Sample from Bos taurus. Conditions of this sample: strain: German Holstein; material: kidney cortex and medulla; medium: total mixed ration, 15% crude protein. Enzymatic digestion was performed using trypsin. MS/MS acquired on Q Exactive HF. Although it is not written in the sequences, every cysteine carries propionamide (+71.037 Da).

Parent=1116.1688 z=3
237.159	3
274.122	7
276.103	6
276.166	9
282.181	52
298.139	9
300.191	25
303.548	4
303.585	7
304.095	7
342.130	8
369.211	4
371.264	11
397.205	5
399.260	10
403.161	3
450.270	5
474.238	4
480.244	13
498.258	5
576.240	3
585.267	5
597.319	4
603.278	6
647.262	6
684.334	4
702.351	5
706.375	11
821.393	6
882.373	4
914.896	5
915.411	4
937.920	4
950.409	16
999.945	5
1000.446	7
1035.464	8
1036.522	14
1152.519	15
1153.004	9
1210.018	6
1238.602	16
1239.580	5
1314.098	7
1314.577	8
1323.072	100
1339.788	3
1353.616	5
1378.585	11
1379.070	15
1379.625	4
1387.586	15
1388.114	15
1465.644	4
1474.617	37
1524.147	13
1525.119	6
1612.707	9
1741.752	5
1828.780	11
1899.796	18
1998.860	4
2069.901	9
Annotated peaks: {"276.166": "y2", "706.375": "y6", "821.393": "y7", "1036.522": "y9", "1238.602": "y11", "1353.616": "y12", "1612.707": "y14", "1741.752": "y15", "1828.780": "y16", "914.896": "y16²⁺", "1899.796": "y17", "950.409": "y17²⁺", "1998.860": "y18", "999.945": "y18²⁺", "2069.901": "y19", "1035.464": "y19²⁺", "1152.519": "y21²⁺", "1210.018": "y22²⁺", "1323.072": "y24²⁺", "1387.586": "y25²⁺", "1474.617": "y26²⁺", "1524.147": "y27²⁺", "300.191": "b3", "399.260": "b4", "702.351": "b6", "1314.577": "y24-NH3²⁺", "1378.585": "y25-H2O²⁺", "1379.070": "y25-NH3²⁺", "282.181": "b3-H2O", "684.334": "b6-H2O", "371.264": "a4", "274.122": "internal VC", "276.103": "internal CE-CO", "304.095": "internal CE", "342.130": "internal PED", "403.161": "internal VCE", "474.238": "internal TVVC", "647.262": "internal PEDYAA", "1000.446": "y18²⁺ isotope"}
Shortlist:
1. VTVVCEPEDYAAVASEMQDSDSKDTSLETR 99%
Modified residues: only the fixed ones
Calculated monoisotopic mass: 3345.4864 Da
Precursor mass error: -0.6 ppm
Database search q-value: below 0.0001
Order taken from the database: V1-V3, P7-E8, Y10-A11, M17-Q18, S20-D21, S22-K23, T25-E28, T29-R30